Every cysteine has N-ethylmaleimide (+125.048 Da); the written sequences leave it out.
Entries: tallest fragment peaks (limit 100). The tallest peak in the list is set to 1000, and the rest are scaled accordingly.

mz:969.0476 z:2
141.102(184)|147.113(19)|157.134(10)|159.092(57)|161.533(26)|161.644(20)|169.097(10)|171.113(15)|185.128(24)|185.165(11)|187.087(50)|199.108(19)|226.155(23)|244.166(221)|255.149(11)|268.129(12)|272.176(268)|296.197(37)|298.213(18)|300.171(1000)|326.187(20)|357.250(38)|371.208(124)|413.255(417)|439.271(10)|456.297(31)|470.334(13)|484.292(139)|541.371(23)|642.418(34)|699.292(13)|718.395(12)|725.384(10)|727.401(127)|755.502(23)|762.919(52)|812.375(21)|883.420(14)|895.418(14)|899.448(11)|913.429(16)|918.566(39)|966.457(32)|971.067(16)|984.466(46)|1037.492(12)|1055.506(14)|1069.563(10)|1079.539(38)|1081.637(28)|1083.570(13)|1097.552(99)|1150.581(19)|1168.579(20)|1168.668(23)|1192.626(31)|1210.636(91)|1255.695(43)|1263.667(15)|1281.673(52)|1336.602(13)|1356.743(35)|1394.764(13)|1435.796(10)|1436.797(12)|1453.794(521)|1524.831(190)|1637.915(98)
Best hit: IWIAPTSSYYLTALIPK (high)
Bonds covered: 15 of 16
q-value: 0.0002
Protein match: Xaa-Pro aminopeptidase ApepP (ApepP, Q9VJG0)
Location: 281-297
Species: Drosophila melanogaster
Order taken from the database: I1-W2
Annotated peaks: 141.102 [internal-AP-CO], 147.113 [y1], 157.134 [internal-IA-CO], 159.092 [W immonium], 169.097 [internal-AP], 171.113 [internal-PT-CO], 185.128 [internal-IA], 199.108 [internal-PT], 226.155 [y2-H2O], 244.166 [y2], 272.176 [a2], 298.213 [internal-ALI], 300.171 [b2], 357.250 [y3], 371.208 [internal-WIA], 413.255 [b3], 456.297 [a4], 470.334 [y4], 484.292 [b4], 541.371 [y5], 642.418 [y6], 718.395 [y13-H2O(2+)], 727.401 [y13(2+)], 755.502 [y7], 762.919 [y14(2+)], 918.566 [y8], 1081.637 [y9], 1168.668 [y10], 1255.695 [y11], 1356.743 [y12], 1435.796 [y13-H2O], 1436.797 [y13-H2O isotope], 1453.794 [y13], 1524.831 [y14], 1637.915 [y15]

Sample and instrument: Material from Drosophila melanogaster was analysed. Experimental condition: strain: S2R+; material: cells; silac mix: Hakai knockdown (heavy) vs lacZ control knockdown (light), forward. The protein sample was treated with trypsin for digestion. How were the spectra acquired? On Q Exactive Plus, using HCD.